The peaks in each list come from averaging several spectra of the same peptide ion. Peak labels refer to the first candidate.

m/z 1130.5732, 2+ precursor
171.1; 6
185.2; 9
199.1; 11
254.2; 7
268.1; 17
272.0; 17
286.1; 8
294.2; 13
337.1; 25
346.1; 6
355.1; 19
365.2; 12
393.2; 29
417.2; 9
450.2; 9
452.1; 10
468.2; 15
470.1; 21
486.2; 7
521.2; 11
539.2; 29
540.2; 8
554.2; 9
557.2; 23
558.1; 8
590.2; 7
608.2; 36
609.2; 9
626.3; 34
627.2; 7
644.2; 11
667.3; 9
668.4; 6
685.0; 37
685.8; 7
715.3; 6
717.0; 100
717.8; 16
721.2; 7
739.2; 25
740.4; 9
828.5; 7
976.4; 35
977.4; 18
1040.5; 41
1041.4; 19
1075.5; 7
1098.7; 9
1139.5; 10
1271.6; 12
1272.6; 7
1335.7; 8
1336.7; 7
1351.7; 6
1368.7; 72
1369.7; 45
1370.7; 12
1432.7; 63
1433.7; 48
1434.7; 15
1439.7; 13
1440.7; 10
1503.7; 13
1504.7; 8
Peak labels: 346.1 (y_3); 417.2 (y_4); 554.2 (y_5); 667.3 (y_6); 1040.5 (y_9); 1139.5 (y_10); 1335.7 (y_12); 1432.7 (y_13); 717.0 (y_13^2+); 1503.7 (y_14); 272.0 (b_3); 470.1 (b_5); 557.2 (b_6); 644.2 (b_7); 828.5 (b_9); 254.2 (b_3-H2O); 452.1 (b_5-H2O); 539.2 (b_6-H2O); 626.3 (b_7-H2O); 739.2 (b_8-H2O); 540.2 (b_6-H2O 13C); 558.1 (b_6 13C); 740.4 (b_8-H2O 13C); 1041.4 (y_9 13C); 1336.7 (y_12 13C); 1433.7 (y_13 13C); 1504.7 (y_14 13C)
Leading candidate: [+42.0106]-AASPTSSLAPPVVPM[+15.9949]ELHAGNR (99%)
Mods: acetylation on the N-terminus and oxidation on M15
Formula: C97H158N28O32S
Residues whose order the peaks leave open: A1-S3, P4-T5, P11-V12, P14-E16, G20-R22

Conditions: Source organism: Zea mays. Fragmentation by HCD. Fragments were measured at unit resolution, so match them within 0.5 m/z.